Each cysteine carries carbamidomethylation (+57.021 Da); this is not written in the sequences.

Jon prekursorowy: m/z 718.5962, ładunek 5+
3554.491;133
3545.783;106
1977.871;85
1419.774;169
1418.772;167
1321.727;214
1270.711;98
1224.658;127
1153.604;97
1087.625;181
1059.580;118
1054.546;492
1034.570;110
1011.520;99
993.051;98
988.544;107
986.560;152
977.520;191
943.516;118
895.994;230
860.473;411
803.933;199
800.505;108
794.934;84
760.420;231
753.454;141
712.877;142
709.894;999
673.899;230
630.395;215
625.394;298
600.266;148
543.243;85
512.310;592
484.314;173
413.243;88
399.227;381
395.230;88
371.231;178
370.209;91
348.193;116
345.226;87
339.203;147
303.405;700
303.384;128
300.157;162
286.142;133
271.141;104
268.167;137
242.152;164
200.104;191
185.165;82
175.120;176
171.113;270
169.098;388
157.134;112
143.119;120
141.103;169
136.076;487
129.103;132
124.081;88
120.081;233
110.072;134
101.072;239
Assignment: LGEVILQADDVAQAVLYALSTPPHTQVEQITLR
Confidence: 99%
Chemical formula: C160H262N42O51; Bonds covered: 20 of 32; Measured neutral mass: 3587.945 Da; Residues the ladder does not order: L1-G2, A8-D10, Q13-L16, P23-H24, Q26-E28, Q29-L32
Interpreted peaks:
mz,ion
175.12,y1
630.40,y5
986.56,y8
1087.63,y9
1321.73,y11
1418.77,y12
709.89,y12(2+)
760.42,y13(2+)
803.93,y14(2+)
860.47,y15(2+)
895.99,y16(2+)
977.52,y17(2+)
171.11,b2
300.16,b3
399.23,b4
512.31,b5
625.39,b6
753.45,b7
1054.55,b10
1153.60,b11
1224.66,b12
794.93,y14-18(2+)
143.12,a2
371.23,a4
484.31,a5
200.10,QA internal
242.15,LQ internal
271.14,AQA internal
286.14,GEV internal
348.19,LYA internal
370.21,VAQA internal
101.07,imm Q
110.07,imm H
136.08,imm Y
1419.77,y12 13C

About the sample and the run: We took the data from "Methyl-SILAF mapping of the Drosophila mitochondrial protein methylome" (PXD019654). organism=Drosophila melanogaster. Enzyme used for proteolysis: trypsin. These are HCD spectra.